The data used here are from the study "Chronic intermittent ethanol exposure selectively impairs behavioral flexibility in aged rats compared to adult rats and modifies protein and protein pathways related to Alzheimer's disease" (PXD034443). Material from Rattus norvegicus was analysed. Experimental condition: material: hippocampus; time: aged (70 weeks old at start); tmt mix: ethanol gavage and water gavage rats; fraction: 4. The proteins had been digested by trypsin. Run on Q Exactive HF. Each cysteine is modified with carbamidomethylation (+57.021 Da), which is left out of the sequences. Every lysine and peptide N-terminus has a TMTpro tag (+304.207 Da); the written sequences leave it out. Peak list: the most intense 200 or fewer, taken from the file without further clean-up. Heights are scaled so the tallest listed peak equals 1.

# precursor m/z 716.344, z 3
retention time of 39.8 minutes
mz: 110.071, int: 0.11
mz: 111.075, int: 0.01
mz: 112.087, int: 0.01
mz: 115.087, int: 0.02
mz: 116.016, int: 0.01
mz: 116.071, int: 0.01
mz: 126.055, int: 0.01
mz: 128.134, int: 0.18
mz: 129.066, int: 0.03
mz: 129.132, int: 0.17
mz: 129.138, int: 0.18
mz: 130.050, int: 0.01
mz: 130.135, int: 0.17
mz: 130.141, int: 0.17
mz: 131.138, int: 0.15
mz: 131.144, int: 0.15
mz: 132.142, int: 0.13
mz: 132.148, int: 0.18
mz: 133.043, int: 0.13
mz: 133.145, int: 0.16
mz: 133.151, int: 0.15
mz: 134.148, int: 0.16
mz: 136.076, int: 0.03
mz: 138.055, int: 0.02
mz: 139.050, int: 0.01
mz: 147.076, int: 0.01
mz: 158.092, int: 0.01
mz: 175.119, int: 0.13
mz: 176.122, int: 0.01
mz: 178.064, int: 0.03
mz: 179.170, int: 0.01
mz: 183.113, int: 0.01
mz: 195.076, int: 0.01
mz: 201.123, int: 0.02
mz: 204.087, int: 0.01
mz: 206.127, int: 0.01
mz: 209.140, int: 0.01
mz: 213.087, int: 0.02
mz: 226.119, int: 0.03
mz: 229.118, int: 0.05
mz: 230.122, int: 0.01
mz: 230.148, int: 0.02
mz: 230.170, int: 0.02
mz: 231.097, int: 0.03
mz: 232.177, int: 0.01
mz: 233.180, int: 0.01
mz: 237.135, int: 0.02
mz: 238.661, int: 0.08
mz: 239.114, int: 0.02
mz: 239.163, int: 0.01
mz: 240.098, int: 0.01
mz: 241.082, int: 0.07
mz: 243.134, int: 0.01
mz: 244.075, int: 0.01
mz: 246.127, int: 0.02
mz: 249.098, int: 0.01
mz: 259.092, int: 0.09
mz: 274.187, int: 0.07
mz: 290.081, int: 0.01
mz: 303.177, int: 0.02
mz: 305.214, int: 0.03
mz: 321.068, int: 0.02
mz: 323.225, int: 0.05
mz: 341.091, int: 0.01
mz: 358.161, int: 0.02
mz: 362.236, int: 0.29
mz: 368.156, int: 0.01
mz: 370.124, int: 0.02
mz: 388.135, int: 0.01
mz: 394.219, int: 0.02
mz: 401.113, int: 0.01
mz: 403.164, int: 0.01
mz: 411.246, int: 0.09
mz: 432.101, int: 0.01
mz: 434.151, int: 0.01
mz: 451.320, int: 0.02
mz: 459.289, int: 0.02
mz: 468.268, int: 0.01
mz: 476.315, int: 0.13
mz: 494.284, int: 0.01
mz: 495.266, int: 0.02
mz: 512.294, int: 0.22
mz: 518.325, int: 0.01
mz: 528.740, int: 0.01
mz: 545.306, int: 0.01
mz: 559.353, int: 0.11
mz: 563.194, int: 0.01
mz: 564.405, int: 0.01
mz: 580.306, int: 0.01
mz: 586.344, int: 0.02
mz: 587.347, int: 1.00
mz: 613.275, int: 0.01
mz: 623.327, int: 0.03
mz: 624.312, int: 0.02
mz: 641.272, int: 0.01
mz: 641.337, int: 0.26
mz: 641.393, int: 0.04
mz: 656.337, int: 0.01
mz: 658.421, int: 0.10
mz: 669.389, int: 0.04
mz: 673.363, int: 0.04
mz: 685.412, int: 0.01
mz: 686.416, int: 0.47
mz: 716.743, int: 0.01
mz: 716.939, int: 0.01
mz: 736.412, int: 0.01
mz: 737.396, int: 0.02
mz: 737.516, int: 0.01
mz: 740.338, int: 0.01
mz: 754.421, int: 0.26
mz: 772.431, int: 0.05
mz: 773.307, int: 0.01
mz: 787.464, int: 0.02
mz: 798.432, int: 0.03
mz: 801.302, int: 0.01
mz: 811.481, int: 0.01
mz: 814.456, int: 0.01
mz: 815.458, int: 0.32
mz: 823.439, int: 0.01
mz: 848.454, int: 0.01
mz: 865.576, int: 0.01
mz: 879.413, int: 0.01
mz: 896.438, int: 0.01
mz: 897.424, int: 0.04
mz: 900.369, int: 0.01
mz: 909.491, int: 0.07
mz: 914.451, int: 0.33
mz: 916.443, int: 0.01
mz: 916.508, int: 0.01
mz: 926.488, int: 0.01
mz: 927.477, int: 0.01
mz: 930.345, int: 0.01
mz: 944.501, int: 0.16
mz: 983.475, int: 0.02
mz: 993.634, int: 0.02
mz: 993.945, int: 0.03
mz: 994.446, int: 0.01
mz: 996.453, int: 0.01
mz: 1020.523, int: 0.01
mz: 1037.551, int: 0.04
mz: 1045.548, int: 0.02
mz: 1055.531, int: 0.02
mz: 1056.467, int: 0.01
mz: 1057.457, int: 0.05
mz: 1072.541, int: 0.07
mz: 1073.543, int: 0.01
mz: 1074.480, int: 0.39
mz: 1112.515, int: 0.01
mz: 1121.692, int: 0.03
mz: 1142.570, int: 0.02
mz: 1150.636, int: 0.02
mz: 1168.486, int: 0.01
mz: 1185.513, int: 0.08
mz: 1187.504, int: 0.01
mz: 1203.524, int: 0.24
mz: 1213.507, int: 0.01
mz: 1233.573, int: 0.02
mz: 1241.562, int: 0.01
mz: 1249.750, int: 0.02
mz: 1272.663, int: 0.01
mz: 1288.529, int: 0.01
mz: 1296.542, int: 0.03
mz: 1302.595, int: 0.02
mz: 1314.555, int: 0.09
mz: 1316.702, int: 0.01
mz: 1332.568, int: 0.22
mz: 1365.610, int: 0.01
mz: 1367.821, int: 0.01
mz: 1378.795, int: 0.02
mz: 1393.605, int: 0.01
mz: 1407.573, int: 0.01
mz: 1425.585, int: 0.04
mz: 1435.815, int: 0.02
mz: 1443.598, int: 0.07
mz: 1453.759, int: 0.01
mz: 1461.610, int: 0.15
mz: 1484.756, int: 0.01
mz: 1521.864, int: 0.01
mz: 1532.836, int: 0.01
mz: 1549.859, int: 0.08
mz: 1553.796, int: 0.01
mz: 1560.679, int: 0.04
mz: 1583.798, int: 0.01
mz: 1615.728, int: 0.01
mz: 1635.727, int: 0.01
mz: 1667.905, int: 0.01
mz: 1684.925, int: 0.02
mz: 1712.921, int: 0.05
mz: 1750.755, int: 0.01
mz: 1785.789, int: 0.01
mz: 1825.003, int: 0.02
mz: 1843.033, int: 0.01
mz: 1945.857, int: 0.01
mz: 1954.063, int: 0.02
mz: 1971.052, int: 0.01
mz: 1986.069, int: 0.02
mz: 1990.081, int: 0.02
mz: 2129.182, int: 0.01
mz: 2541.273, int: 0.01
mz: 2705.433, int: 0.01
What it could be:
1. GPQVEEECCLETHVR (secure)
Mods: only the fixed ones; Protein: Protein-arginine deiminase type-2 (Padi2, P20717); Protein positions: 605-619; Neutral mass: 2146.010 Da; Specificity: one end was not made by the enzyme
Annotated peaks: 175.119 y1, 274.187 y2, 411.246 y3, 206.127 y3^2, 512.294 y4, 641.337 y5, 754.421 y6, 914.451 y7, 1074.480 y8, 1203.524 y9, 1332.568 y10, 1461.610 y11, 1560.679 y12, 1785.789 y14, 362.236 b1, 459.289 b2, 587.347 b3, 686.416 b4, 815.458 b5, 944.501 b6, 1233.573 b8, 1393.605 b9, 1635.727 b11, 158.092 y1-NH3, 394.219 y3-NH3, 494.284 y4-H2O, 495.266 y4-NH3, 623.327 y5-H2O, 624.312 y5-NH3, 736.412 y6-H2O, 737.396 y6-NH3, 896.438 y7-H2O, 897.424 y7-NH3, 1056.467 y8-H2O, 1057.457 y8-NH3, 528.740 y8-H2O^2, 1185.513 y9-H2O, 1314.555 y10-H2O, 1443.598 y11-H2O, 669.389 b4-NH3, 798.432 b5-NH3, 926.488 b6-H2O, 927.477 b6-NH3, 1055.531 b7-H2O, 559.353 a3, 658.421 a4, 787.464 a5, 916.508 a6, 1365.610 a9, 201.123 internal VE-CO, 209.140 internal HV-CO, 213.087 internal ET-H2O, 226.119 internal PQ, 229.118 internal VE, 231.097 internal ET, 237.135 internal HV, 239.114 internal TH, 241.082 internal EE-H2O, 243.134 internal LE, 259.092 internal EE, 290.081 internal EC, 321.068 internal CC, 358.161 internal VEE, 368.156 internal ETH, 370.124 internal EEE-H2O, 388.135 internal EEE, 403.164 internal CLE, 434.151 internal CCL, 563.194 internal ECCL, 110.071 imm. H, 112.087 imm. R-NH3, 133.043 imm. C(cam), 305.214 whole tag, 128.134 reporter, 129.132 reporter, 129.138 reporter, 130.135 reporter, 130.141 reporter, 131.138 reporter, 131.144 reporter, 132.142 reporter, 132.148 reporter, 133.145 reporter, 133.151 reporter, 134.148 reporter, 111.075 imm. H isotope, 176.122 y1 isotope, 230.122 internal VE isotope